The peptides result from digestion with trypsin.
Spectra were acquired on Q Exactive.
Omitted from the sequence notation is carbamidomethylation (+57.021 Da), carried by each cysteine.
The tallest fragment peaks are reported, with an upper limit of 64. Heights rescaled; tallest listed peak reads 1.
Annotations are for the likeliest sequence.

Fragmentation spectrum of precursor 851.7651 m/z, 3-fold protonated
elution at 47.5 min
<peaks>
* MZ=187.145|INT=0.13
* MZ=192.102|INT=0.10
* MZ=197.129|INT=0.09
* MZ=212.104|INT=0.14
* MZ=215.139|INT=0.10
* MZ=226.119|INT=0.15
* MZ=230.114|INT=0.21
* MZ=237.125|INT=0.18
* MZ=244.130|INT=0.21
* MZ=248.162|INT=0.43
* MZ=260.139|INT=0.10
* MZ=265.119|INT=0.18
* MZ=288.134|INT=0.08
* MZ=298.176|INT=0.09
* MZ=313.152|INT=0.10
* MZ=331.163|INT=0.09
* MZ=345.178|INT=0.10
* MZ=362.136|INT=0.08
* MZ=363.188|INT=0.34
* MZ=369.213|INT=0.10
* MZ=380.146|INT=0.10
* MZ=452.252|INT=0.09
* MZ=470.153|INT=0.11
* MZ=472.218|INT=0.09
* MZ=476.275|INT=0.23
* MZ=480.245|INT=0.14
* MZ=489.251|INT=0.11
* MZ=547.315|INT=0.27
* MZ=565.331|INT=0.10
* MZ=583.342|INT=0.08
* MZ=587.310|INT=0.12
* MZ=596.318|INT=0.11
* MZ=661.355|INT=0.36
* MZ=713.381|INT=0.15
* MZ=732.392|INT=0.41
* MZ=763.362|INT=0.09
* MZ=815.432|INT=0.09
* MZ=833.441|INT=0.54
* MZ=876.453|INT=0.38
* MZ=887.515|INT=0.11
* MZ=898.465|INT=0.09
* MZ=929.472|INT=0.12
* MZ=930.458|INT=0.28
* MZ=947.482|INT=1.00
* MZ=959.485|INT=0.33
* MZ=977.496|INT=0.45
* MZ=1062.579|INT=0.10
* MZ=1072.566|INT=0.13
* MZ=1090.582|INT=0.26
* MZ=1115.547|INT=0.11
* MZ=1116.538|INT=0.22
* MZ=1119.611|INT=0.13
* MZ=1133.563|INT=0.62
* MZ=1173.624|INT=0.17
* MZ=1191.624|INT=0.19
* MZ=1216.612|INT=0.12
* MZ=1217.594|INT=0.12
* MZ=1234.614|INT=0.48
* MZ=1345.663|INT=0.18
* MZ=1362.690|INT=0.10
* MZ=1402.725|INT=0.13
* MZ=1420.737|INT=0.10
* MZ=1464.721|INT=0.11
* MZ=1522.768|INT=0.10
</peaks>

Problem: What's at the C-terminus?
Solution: Lysine [K].

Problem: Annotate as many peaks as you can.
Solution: y2 (248.162), y3 (363.188), y4 (476.275), y5 (547.315), y6 (661.355), y7 (732.392), y8 (833.441), y9 (947.482), y10 (1133.563), y11 (1234.614), b2 (265.119), b3 (380.146), b7 (763.362), b8 (876.453), b9 (977.496), b9^2+ (489.251), b10 (1090.582), b11 (1191.624), b11^2+ (596.318), b13 (1420.737), y3-18 (345.178), y8-18 (815.432), y9-18 (929.472), y9-17 (930.458), y10-18 (1115.547), y10-17 (1116.538), y11-18 (1216.612), y11-17 (1217.594), b3-18 (362.136), b9-18 (959.485), b9-18^2+ (480.245), b10-18 (1072.566), b11-18 (1173.624), b11-18^2+ (587.310), b13-18 (1402.725), a2 (237.125), int. LT-28 (187.145), int. LT-18 (197.129), int. TQ-18 (212.104), int. LT (215.139), int. TQ (230.114), int. DK (244.130), int. TW-28 (260.139), int. TW (288.134), int. TQT-18 (313.152), int. TQT (331.163), int. PTGL (369.213)

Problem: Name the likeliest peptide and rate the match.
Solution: YTDKPTGLTLTQTWNTANALDTK (confident)

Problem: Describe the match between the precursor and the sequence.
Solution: The calculated m/z is 851.7659, so the error is -0.9 ppm.